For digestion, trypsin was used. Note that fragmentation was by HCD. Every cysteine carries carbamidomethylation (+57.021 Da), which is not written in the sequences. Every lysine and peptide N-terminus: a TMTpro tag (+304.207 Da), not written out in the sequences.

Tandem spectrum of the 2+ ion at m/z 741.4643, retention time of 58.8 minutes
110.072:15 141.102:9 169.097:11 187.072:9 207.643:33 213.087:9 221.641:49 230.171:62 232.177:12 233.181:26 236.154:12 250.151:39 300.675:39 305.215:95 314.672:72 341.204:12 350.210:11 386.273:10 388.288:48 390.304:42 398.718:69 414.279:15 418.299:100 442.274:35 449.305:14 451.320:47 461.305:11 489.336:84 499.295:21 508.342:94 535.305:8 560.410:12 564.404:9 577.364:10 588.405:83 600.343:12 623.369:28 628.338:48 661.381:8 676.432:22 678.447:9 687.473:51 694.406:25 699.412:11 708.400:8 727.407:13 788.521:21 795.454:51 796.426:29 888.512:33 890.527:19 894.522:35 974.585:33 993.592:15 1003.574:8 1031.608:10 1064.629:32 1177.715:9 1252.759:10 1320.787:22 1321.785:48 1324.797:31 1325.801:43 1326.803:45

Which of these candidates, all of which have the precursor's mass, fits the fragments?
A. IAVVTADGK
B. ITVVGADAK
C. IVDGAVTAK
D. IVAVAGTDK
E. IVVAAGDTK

A. A count of matched b and y ions gives 15 for A, 4 for B, 4 for C, 8 for D and 6 for E.

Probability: 0.99
What each peak is: tag ion 305.215 | a1 390.304 | b1 418.299 | y1 451.320 | b2 489.336 | y2 508.342 | a3 560.410 | b3 588.405 | y3 623.369 | b4 687.473 | y4 694.406 | b5 788.521 | y5 795.454 | y6 894.522 | b7 974.585 | y7 993.592 | b8 1031.608 | y8 1064.629